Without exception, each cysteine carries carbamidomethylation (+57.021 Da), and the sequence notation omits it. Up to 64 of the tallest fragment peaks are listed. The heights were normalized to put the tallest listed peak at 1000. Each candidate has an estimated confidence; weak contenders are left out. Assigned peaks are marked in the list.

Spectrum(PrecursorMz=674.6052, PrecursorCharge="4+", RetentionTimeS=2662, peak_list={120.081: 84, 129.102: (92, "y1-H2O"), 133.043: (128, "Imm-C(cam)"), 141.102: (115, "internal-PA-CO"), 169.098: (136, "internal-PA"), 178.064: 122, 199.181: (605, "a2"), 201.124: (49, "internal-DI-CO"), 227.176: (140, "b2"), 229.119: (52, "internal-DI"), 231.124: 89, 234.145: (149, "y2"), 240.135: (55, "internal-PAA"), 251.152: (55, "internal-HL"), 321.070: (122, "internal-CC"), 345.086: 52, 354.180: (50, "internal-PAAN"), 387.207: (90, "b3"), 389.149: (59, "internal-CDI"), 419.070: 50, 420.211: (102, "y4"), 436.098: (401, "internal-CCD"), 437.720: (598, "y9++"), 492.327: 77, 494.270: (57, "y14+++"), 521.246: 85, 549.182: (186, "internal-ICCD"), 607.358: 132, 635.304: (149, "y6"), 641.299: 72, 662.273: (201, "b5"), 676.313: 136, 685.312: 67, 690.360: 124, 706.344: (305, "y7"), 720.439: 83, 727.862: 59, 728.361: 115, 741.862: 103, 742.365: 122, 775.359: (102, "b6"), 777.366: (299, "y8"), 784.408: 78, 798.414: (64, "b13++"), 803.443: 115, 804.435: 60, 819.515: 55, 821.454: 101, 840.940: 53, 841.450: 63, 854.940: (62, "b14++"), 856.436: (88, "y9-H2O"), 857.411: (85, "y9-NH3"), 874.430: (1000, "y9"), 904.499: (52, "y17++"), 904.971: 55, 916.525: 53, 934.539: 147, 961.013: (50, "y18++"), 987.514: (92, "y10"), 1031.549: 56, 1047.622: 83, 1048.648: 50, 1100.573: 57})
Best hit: LICCDILDVLDKHLIPAANTGESK, near certain, 99%
Modifications: only the fixed ones; Formula: C116H195N31O38S2; Calculated mass: 2694.3721 Da; Precursor mass error: +7.3 ppm; Intensity explained: 69%; Bond coverage: 14 of 23; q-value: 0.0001; Protein match: 14-3-3 protein epsilon (Ywhae, P62259); Observed mass: 2694.392 Da; Order taken from the database: C4-D5, D8-L10, D11-H13, N19-T20, G21-E22, S23-K24

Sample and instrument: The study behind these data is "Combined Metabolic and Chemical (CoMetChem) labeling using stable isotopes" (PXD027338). The sample originates from Mus musculus. Sample conditions: strain: RAW 264.7; material: histones from macrophage cell nuclei; extract: acid extraction, chemical acetylation with 13C4,D6-acetic anhydride, tryptic digest; method: nano-LC-MS/MS, Orbitrap, DDA with inclusion list. The proteins were cleaved with trypsin. The fragmentation method was HCD.